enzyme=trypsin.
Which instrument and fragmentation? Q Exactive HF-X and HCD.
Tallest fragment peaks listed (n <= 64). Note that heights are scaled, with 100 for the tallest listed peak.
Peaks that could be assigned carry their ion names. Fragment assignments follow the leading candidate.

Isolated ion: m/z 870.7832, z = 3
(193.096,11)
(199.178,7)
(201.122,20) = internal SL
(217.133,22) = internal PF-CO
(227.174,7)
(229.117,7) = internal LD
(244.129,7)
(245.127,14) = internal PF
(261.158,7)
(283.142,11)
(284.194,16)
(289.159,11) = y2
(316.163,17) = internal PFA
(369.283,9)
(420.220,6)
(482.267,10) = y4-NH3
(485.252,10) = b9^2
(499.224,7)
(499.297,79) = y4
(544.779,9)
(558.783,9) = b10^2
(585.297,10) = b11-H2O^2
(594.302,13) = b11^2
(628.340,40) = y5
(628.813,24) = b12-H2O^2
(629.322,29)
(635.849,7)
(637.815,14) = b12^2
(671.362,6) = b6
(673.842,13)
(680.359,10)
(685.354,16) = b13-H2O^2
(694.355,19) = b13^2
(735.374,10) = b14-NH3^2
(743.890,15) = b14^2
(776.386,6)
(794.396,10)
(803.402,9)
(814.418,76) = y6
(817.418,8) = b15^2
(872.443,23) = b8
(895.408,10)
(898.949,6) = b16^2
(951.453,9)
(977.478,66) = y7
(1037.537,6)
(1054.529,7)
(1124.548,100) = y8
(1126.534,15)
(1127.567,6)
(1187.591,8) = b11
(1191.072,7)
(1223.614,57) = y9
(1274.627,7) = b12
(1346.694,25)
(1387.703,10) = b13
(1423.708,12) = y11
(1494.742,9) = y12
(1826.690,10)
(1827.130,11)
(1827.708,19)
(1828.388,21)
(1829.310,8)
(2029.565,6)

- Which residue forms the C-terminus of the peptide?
  Arginine, i.e. R.

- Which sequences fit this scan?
  KGKELDSNPFASLVFYWEPLNR (99%)

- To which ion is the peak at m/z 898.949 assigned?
  m/z 898.949 is b16^2: the first 16 residues (KGKELDSNPFASLVFY), charge 2+.

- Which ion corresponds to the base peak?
  The signal at m/z 1124.548 is annotated y8: the last 8 residues (FYWEPLNR), charge 1+.

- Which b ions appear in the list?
  b6, b8, b9, b10, b11, b12, b13, b14, b15 and b16.